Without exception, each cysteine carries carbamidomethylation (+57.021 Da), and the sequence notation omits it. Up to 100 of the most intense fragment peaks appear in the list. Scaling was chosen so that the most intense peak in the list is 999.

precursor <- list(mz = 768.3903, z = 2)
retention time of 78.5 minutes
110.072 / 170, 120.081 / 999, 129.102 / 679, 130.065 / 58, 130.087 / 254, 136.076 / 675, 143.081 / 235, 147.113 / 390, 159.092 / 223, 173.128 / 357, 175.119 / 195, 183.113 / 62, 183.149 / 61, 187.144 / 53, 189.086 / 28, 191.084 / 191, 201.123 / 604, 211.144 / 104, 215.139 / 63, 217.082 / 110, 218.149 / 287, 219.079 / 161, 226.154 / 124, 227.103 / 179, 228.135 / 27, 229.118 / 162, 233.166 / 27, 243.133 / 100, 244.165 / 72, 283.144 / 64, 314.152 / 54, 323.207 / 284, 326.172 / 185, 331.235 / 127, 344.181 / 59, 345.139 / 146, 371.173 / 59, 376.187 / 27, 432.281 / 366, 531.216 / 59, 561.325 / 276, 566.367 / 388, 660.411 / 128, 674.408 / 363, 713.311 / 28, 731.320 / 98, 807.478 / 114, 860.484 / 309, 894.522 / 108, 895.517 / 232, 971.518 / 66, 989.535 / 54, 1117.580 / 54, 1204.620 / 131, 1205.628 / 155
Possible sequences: {"LSMSEQWLETLAK": "99%"}
Calculated mass: 1534.7701 Da
Precursor error: -2.7 ppm
Intensity explained: 49%
Backbone bonds with an ion: 10 of 12
Measured neutral mass: 1534.766 Da
Residues whose order the peaks leave open: L1-S2, E5-Q6
Annotation: 147.113 is y1, 218.149 is y2, 331.235 is y3, 432.281 is y4, 561.325 is y5, 674.408 is y6, 860.484 is y7, 1117.580 is y9, 1204.620 is y10, 201.123 is b2, 129.102 is y1-H2O, 130.087 is y1-NH3, 971.518 is y8-NH3, 183.113 is b2-H2O, 314.152 is b3-H2O, 173.128 is a2, 326.172 is int. LET-H2O, 344.181 is int. LET, 345.139 is int. SEQ, 531.216 is int. SEQW, 159.092 is imm W, 1205.628 is y10 M+1

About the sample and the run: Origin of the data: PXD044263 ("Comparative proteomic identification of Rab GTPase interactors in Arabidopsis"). Source species: Arabidopsis thaliana. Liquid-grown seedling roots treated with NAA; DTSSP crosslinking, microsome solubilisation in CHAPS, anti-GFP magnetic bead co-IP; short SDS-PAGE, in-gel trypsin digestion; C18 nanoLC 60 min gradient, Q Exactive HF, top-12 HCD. The protein sample was treated with trypsin for digestion.